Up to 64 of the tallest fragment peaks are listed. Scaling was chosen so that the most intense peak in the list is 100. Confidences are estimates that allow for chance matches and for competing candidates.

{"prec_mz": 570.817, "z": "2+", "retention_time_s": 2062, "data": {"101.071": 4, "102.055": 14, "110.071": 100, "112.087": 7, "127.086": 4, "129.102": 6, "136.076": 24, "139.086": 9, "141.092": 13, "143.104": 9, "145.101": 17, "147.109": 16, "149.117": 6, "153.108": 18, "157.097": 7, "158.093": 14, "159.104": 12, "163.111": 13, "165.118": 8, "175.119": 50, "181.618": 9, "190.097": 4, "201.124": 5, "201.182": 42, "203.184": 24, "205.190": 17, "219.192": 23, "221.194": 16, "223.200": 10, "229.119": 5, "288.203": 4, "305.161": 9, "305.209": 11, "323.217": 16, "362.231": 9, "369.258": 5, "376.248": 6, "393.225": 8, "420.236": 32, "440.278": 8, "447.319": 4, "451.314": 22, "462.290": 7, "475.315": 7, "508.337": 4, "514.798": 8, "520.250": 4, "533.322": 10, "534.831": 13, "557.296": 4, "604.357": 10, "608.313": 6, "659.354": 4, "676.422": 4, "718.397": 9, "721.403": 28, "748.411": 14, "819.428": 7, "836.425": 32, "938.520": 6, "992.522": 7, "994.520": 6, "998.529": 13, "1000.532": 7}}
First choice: [iTRAQ8plex]-DITNAFR
ID confidence: more likely than not
Neutral mass: 1139.619 Da
Fragment annotation:
112.087  immonium R-17
158.093  y1-17
175.119  y1
305.161  y2-17
305.209  tag ion
393.225  y3
420.236  b1
533.322  b2
608.313  y5
721.403  y6
748.411  b4

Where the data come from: Sample from Capra hircus. Sample details: strain: Anhui white goat; material: ovary; itraq mix: prepubertal and pubertal ovaries. Enzymatic digestion was performed using trypsin. Source instrument: Q Exactive HF.